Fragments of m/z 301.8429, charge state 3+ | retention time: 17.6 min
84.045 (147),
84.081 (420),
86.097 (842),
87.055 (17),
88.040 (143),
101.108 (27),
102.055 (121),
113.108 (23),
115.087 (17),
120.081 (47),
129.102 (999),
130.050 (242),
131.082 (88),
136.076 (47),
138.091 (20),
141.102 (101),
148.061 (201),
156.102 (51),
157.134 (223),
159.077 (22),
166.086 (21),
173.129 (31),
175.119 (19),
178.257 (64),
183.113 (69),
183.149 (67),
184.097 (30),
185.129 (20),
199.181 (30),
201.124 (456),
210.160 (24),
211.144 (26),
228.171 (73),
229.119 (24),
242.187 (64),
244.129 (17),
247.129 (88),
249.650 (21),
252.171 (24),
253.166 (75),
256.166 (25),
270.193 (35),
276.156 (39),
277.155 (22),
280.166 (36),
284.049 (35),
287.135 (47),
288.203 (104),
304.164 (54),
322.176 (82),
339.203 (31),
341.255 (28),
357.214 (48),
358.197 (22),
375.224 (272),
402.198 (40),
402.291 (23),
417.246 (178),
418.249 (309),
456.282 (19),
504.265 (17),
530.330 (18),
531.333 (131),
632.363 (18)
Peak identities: 148.061 y1 +E; 276.156 y2 +K; 504.265 y4 +DL; 632.363 y5 +K; 201.124 b2 +LS; 130.050 y1-H2O; 183.113 b2-H2O; 173.129 a2; 357.214 int. KDL; 402.198 int. SAKD; 84.045 E-H2O immonium; 84.081 K-NH3 immonium; 86.097 L/I immonium; 88.040 D immonium; 101.108 K immonium; 102.055 E immonium
Proposed sequence: LSAKDLKE
Conf.: likely, 65%
Alternatives: SLAKVEKE (unlikely, 20%); KLSAEKVE (unlikely, 5%)
Observed mass: 902.507 Da

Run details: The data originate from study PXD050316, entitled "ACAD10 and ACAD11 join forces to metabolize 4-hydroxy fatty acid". The specimen is from Homo sapiens. Peptides were produced with Glu-C as the protease. Recorded with HCD fragmentation (instrument: Orbitrap Fusion Lumos).